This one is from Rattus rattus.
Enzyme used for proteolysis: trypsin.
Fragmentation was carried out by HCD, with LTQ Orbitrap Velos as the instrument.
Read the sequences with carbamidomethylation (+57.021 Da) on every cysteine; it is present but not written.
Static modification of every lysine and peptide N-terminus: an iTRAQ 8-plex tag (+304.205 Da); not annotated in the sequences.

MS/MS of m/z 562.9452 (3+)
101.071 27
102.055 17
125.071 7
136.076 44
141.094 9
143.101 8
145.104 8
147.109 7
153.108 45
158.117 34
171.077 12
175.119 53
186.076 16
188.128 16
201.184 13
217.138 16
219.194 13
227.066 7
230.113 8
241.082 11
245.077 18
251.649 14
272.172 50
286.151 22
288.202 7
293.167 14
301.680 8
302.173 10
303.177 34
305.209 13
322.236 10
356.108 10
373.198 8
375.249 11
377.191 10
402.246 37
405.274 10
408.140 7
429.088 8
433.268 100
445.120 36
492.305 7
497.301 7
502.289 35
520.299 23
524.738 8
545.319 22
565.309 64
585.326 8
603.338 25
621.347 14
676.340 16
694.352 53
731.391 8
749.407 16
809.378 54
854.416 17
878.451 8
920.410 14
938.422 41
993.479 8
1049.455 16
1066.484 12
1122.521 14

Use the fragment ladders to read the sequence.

The 3+ precursor at m/z 562.9452 corresponds to a neutral mass of 1685.814 Da.

y series from the C-terminal end, starting value H2O + H+ (19.018):
y1 175.119: +156.101 = R
y2 303.177: +128.058 = Q
y3 402.246: +99.069 = V
y4 565.309: +163.063 = Y
y5 694.352: +129.043 = E
y6 809.378: +115.026 = D
y7 938.422: +129.044 = E
y8 1066.484: +128.062 = Q
How far from the last y ion to MH+? 620.34 = maybe C(+57.02) + R, after taking off the terminal +304.21; order not shown

b ladder as read from the N-terminus, with a proton (1.007) as the base:
b1 433.268: +432.261 = Q with the terminal +304.21
b2 520.299: +87.031 = S
b3 621.347: +101.048 = T
b4 749.407: +128.060 = Q
b5 878.451: +129.044 = E
b6 993.479: +115.028 = D
b7 1122.521: +129.042 = E

The peptide QSTQEDEYVQR is the match, with a theoretical mass of 1685.816 Da.

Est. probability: 99%
Explained peaks:
175.119  y1
303.177  y2
402.246  y3
565.309  y4
694.352  y5
809.378  y6
938.422  y7
1066.484  y8
433.268  b1
520.299  b2
621.347  b3
749.407  b4
878.451  b5
993.479  b6
1122.521  b7
286.151  y2-17
676.340  y5-18
920.410  y7-18
1049.455  y8-17
524.738  y8-18^2+
502.289  b2-18
603.338  b3-18
731.391  b4-18
405.274  a1
492.305  a2
227.066  int. ED-18
230.113  int. TQ
245.077  int. ED
408.140  int. DEY
101.071  imm(Q)
102.055  imm(E)
136.076  imm(Y)
305.209  intact tag